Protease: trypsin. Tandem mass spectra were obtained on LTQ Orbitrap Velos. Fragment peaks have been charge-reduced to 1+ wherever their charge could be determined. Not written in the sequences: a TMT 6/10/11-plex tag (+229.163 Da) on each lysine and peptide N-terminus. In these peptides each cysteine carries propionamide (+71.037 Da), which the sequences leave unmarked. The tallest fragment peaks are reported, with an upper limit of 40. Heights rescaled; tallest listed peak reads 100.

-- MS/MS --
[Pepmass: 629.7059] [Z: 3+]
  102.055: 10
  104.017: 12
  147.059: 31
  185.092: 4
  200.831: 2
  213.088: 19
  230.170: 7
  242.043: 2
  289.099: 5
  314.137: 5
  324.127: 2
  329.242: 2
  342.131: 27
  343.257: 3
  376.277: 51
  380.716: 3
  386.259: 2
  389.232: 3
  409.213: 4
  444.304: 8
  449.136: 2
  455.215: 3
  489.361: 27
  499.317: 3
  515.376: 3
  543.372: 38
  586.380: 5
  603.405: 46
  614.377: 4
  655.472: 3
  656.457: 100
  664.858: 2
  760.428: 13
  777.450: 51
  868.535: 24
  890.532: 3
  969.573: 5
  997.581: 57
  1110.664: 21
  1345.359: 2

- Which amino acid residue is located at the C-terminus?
  K, lysine.

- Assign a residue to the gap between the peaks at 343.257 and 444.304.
  For a gap of 101.047, the match is threonine (T), with residue mass 101.048.

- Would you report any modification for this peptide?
  No, none.

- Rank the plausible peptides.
  LTVLPDELCNLK (99%)

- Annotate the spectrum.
  imm E = 102.055, internal-PD-CO = 185.092, internal-PD = 213.088, cleaved tag = 230.170, internal-CN = 289.099, internal-PDE = 342.131, b1 = 343.257, y1 = 376.277, y4-NH3^2 = 380.716, y4^2 = 389.232, b2 = 444.304, internal-LPDE = 455.215, y2 = 489.361, a3 = 515.376, b3 = 543.372, y3-NH3 = 586.380, y3 = 603.405, b4 = 656.457, y4-NH3 = 760.428, y4 = 777.450, b6 = 868.535, y5 = 890.532, b7 = 997.581, b8 = 1110.664

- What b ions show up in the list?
  b1, b2, b3, b4, b6, b7 and b8.

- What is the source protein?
  Leucine-rich repeat-containing protein 57 (Lrrc57, Q9D1G5), residues 74 to 85.

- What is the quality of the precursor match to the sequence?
  The theoretical value, m/z 629.7057, yields a relative error of +0.3 ppm.

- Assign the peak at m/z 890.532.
  m/z: 890.532 | Ion: y5 | Description: the last 5 residues (LCNLK), charge 1+